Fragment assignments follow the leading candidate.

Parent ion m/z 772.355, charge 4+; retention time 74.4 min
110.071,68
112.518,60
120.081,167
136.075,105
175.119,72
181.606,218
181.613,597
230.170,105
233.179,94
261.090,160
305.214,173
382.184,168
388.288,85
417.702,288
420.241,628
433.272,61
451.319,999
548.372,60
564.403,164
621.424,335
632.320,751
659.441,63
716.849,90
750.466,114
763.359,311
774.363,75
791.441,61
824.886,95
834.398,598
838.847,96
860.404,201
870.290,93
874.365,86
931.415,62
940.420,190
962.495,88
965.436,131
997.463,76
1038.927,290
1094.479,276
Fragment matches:
- 261.090: int. ME
- 305.214: intact tag
- 420.241: b1
- 451.319: y1
- 564.403: y2
- 621.424: y3
- 632.320: b3
- 750.466: y4
- 763.359: b4
- 774.363: y11^2+
- 824.886: y12^2+
- 834.398: b5
- 860.404: y13^2+
- 931.415: y14-18^2+
- 940.420: y14^2+
- 965.436: b6
- 1094.479: b7
Interpretation: [TMTpro]-DPDMAMEIC[Carbamidomethyl]ATDAVDDMEEGLK[TMTpro], carrying a sodium ion in place of a proton (+21.982 Da) at an undetermined site
Assignment confidence: 0.90
Protein: Pre-rRNA-processing protein TSR1 homolog (TSR1, Q2NL82) | Residues: 321-342

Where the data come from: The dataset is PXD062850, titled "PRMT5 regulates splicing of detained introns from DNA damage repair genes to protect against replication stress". The sample originates from Homo sapiens. Protein digestion was performed with trypsin. These are HCD spectra acquired on Orbitrap Eclipse.